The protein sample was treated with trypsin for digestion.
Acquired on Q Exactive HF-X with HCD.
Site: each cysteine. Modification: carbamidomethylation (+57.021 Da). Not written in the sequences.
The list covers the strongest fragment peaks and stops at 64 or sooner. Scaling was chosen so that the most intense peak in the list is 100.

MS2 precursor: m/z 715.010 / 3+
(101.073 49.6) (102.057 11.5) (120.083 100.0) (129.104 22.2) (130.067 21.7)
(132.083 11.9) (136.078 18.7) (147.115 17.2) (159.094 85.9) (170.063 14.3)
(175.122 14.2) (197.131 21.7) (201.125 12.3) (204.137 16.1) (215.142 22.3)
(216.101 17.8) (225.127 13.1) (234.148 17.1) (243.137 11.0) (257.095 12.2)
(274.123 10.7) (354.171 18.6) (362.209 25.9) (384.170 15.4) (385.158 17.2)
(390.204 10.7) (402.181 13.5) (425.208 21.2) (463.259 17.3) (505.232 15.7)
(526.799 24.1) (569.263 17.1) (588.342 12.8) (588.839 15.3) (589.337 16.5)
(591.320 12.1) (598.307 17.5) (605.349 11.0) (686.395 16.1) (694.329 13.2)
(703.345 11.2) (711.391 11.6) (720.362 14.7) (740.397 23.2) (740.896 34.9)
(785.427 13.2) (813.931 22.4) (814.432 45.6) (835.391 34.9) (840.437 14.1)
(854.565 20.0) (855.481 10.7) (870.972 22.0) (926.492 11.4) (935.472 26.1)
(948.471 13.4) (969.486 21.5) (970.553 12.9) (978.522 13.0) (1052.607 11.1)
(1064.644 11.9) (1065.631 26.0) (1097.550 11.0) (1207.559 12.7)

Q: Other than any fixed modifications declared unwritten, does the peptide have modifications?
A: No, none to report.

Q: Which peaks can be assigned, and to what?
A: 147.12 is y1, 234.15 is y2, 362.21 is y3, 463.26 is y4, 591.32 is y5, 720.36 is y6, 835.39 is y7, 948.47 is y8, 1207.56 is y11, 243.14 is b2, 129.10 is y1-H2O, 225.13 is b2-H2O, 354.17 is b3-H2O, 425.21 is b4-H2O, 102.06 is a1, 215.14 is a2, 101.07 is imm Q, 120.08 is imm F

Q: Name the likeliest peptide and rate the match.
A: ELEAFAQFGSDLDEQTQSK (high, 99%)
Looks chimeric with: EGFQEEIFFER [z=2] - 175.12 is y1, 598.31 is y4, 711.39 is y5, 840.44 is y6, 969.49 is y7